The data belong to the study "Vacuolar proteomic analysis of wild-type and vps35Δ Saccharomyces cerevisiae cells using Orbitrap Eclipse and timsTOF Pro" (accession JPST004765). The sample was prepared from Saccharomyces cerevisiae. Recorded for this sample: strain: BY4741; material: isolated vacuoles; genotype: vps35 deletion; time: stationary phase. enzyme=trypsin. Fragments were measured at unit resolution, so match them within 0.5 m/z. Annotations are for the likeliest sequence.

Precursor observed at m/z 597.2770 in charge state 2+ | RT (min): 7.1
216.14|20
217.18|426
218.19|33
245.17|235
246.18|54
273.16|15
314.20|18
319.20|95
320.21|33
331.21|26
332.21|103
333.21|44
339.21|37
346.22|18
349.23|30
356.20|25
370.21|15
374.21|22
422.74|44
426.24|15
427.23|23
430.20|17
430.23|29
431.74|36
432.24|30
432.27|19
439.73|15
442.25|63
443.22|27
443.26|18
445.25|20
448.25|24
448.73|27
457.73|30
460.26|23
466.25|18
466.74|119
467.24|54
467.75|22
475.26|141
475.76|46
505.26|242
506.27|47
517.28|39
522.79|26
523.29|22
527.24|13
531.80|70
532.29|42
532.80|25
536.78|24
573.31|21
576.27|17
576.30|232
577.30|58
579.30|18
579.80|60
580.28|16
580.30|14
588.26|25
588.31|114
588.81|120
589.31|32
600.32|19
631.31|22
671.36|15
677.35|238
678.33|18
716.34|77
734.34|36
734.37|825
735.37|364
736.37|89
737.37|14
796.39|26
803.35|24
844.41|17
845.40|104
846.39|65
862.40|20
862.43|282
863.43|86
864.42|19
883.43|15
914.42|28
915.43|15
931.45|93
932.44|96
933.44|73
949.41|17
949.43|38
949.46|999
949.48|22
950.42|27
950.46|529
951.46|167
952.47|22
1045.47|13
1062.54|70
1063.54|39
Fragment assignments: 217.18 [a2] | 245.17 [b2] | 319.20 [y3] | 332.21 [b3] | 339.21 [y7 2+] | 430.23 [y4-H2O] | 431.74 [y9 2+] | 432.24 [a4] | 442.25 [b4-H2O] | 448.25 [y4] | 460.26 [b4] | 475.26 [y10 2+] | 505.26 [y5] | 506.27 [y5 isotope] | 517.28 [b5] | 531.80 [y11 2+] | 576.30 [y6] | 577.30 [y6 isotope] | 588.31 [p-H2O 2+] | 677.35 [y7] | 678.33 [y7 isotope] | 716.34 [y8-H2O] | 734.37 [y8] | 735.37 [y8 isotope] | 845.40 [y9-NH3] | 846.39 [y9-NH3 isotope] | 862.43 [y9] | 863.43 [y9 isotope] | 914.42 [b10-H2O] | 931.45 [y10-H2O] | 932.44 [b10] | 933.44 [b10 isotope] | 949.46 [y10] | 1062.54 [y11] | 1063.54 [y11 isotope]
Potential peptides:
1. MISQGTAGEGDK [high, 99%]
Formula: C47H80N14O20S
Error: +0.0 ppm
Cleavages seen: 10 of 11
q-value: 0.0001
Precursor neutral mass: 1192.539 Da
Order not fixed by the main ion series: D11-K12